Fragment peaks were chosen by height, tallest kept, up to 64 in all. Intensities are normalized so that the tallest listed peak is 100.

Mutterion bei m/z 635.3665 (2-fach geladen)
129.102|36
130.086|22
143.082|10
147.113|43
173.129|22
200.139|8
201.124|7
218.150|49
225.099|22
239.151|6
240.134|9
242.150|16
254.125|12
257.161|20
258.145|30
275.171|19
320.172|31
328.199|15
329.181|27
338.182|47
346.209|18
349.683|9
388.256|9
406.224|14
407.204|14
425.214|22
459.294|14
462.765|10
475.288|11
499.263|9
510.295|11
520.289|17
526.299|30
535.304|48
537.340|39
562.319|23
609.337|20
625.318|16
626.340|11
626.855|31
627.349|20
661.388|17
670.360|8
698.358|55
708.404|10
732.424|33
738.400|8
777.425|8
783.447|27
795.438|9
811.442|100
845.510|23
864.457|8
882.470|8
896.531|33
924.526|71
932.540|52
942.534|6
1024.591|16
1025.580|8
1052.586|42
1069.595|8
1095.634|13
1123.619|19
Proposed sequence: NRVEAGALLQAK (0.95)
Mods: none
Calculated mass: 1268.7201 Da
Cleavages seen: 6 of 11
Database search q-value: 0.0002
From protein: Phakinin (BFSP2, Q13515)
Position in protein: 286-297
Organism: Homo sapiens
Peak identities:
| m/z | ion |
|---|---|
| 811.442 | b8 |
| 924.526 | b9 |
| 698.358 | b7 |
| 218.150 | y2 |
| 147.113 | y1 |
| 1052.586 | b10 |
| 129.102 | y1-H2O |
| 896.531 | a9 |
| 626.855 | parent-NH3(2+) |
| 329.181 | y3-NH3 |
| 783.447 | a8 |
| 562.319 | b11(2+) |
| 130.086 | y1-NH3 |
| 1123.619 | b11 |
| 346.209 | y3 |
| 242.150 | internal-LQ |
| 1024.591 | a10 |
| 328.199 | y3-H2O |
| 406.224 | b8(2+) |
| 459.294 | y4 |
| 1095.634 | a11 |
| 254.125 | b2-NH3 |
| 462.765 | b9(2+) |
| 349.683 | b7(2+) |
| 499.263 | b4 |
| 670.360 | a7 |
| 200.139 | y2-H2O |
| 201.124 | y2-NH3 |
Likely also present: SLHSIAVSSIQK (2+, m/z 635.36): y2 275.171, b3 338.182, y3 388.256, b4 425.214, y4 475.288, b6 609.337, y6 661.388, b7 708.404, y7 732.424, b8 795.438, y8 845.510, b9 882.470, y9 932.540, y10 1069.595

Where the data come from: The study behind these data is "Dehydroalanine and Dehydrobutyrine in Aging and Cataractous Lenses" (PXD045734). Sampled organism(s): Homo sapiens. The sample: material: lens fiber cells; extract: urea-insoluble fraction. The sample was digested using trypsin. Recorded with HCD fragmentation (instrument: Q Exactive).